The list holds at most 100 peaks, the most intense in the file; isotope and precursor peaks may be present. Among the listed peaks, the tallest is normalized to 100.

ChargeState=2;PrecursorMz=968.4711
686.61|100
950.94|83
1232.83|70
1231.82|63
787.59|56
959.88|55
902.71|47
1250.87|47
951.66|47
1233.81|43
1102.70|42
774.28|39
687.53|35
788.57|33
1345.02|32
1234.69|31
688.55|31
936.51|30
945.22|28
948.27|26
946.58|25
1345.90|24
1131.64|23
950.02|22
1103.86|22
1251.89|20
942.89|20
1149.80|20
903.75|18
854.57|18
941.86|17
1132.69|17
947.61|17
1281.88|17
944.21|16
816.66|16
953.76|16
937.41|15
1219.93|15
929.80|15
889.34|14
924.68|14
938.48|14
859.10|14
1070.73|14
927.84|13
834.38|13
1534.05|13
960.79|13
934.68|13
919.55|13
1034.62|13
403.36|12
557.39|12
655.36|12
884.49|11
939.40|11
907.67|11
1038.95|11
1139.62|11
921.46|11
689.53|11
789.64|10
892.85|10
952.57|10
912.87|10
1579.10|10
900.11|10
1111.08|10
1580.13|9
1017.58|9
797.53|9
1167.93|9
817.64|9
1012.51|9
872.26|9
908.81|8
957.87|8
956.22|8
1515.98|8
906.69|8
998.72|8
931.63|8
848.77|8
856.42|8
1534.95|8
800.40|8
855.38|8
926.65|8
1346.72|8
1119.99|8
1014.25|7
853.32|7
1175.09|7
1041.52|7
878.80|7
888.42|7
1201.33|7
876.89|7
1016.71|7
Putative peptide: QTQSFIEEADTPSVEVR
Certainty: very high, 99%
Other candidates: none found
Mods: none
Elemental formula: C82H130N22O32
Mass error: +2.8 ppm
Cleavages seen: 8 of 16
Source protein: DNA-directed RNA polymerase subunit beta'' (rpoC2, A0A482A857)
Organism: Selaginella moellendorffii
Observed mass: 1934.928 Da
Stretches of unproven order: Q1-Q3, S4-F5, E8-A9, P12-V14, E15-R17
Fragment annotation: 403.36 is y(3); 686.61 is y(6); 687.53 is y(6) isotope; 787.59 is y(7); 788.57 is y(7) isotope; 816.66 is b(7)-H2O; 902.71 is y(8); 903.75 is y(8) isotope; 946.58 is b(8)-NH3; 947.61 is b(8)-NH3 isotope; 959.88 is precursor-H2O++; 1016.71 is b(9)-H2O; 1034.62 is b(9); 1102.70 is y(10); 1103.86 is y(10) isotope; 1131.64 is b(10)-H2O; 1149.80 is b(10); 1231.82 is y(11); 1232.83 is b(11)-H2O; 1233.81 is b(11)-H2O isotope; 1250.87 is b(11); 1251.89 is b(11) isotope; 1345.02 is y(12); 1345.90 is y(12) isotope; 1515.98 is b(14)-H2O; 1534.05 is b(14); 1534.95 is b(14) isotope; 1579.10 is y(14); 1580.13 is y(14) isotope

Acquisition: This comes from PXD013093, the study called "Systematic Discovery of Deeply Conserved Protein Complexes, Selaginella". Derived from Selaginella moellendorffii. Sample details: run type: fraction series; material: green tissue; extract: native protein extract, size exclusion chromatography; fraction: SEC fraction 05. Proteins were proteolysed with trypsin. Instrument: Orbitrap Fusion Lumos. The fragment scans are low resolution (about ±0.5 m/z).